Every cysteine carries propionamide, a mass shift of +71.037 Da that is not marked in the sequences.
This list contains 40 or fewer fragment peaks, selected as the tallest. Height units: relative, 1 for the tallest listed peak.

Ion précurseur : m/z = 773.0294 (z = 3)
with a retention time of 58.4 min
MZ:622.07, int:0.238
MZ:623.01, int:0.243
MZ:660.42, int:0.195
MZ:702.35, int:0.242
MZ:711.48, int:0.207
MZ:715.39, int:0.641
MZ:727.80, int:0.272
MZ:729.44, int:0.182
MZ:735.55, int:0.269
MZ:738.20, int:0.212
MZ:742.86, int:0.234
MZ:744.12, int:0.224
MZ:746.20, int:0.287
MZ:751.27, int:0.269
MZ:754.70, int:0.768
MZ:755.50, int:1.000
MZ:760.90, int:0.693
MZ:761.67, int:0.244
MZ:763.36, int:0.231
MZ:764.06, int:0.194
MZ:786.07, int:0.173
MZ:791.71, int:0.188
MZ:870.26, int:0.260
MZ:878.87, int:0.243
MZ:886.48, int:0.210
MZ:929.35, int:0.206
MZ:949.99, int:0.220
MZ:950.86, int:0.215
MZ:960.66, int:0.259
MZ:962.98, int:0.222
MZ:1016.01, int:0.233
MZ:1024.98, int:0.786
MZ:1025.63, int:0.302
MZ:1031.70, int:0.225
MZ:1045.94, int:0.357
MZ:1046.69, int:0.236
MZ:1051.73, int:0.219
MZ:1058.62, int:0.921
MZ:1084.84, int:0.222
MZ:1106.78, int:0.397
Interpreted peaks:
660.42 → b6
622.07 → b11^2
735.55 → b13^2
786.07 → b14^2
878.87 → b15^2
960.66 → b16^2
1024.98 → b17^2
1106.78 → b18^2
Shortlist:
1. M[Oxidation]VENVAKEEPVVQTWYEYS 0.99
PTMs: oxidation on M1 | Formula: C104H153N23O35S | Precursor error: +1.9 ppm | Bonds covered: 8 of 18 | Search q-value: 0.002 | Neutral mass: 2316.066 Da | Residues the ladder does not order: M1-A6, K7-V11, V12-Q13

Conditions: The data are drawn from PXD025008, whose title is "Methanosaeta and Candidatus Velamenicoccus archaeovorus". Sample conditions: run type: fraction series; organism: Methanosaeta and Candidatus Velamenicoccus archaeovorus (enrichment culture); material: cells; medium: methanogenic medium with limonene as carbon source; fraction: gel slice 01. The digest was prepared with trypsin. Instrument: LTQ Orbitrap Velos (fragmentation by CID). The fragment scans are low resolution (about ±0.5 m/z).